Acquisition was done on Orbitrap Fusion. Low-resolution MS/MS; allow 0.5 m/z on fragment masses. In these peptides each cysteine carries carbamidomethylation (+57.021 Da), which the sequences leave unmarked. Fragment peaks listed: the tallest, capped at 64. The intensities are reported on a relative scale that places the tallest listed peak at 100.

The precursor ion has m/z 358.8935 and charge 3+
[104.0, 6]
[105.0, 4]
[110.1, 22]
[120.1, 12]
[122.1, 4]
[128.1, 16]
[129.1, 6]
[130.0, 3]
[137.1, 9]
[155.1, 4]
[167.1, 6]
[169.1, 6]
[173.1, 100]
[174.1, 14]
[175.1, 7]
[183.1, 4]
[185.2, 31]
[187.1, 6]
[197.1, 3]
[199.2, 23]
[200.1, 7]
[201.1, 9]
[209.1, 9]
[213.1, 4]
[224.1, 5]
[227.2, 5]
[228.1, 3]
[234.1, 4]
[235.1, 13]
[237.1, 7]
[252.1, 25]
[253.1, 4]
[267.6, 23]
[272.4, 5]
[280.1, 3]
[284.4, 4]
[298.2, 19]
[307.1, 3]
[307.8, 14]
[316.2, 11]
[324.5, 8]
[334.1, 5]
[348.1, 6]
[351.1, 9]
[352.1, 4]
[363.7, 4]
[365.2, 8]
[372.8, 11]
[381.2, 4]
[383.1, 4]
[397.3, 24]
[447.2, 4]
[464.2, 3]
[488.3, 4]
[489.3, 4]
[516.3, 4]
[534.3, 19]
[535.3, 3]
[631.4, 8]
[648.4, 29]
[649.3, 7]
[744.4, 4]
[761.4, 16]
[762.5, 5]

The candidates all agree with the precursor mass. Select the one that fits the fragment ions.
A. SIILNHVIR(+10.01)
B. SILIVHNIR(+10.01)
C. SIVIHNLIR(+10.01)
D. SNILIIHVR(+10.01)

Chosen: A (SIILNHVIR(+10.01)). Matched b and y ions per candidate: 11 for A, 7 for B, 3 for C and 6 for D.

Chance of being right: 99%
Ion assignments:
- 185.2: y1 +R(+10.01)
- 298.2: y2 +I
- 397.3: y3 +V
- 199.2: y3++
- 534.3: y4 +H
- 267.6: y4++
- 648.4: y5 +N
- 761.4: y6 +L
- 201.1: b2 +SI
- 173.1: a2
- 110.1: immonium H
- 535.3: y4 isotope
- 649.3: y5 isotope
- 762.5: y6 isotope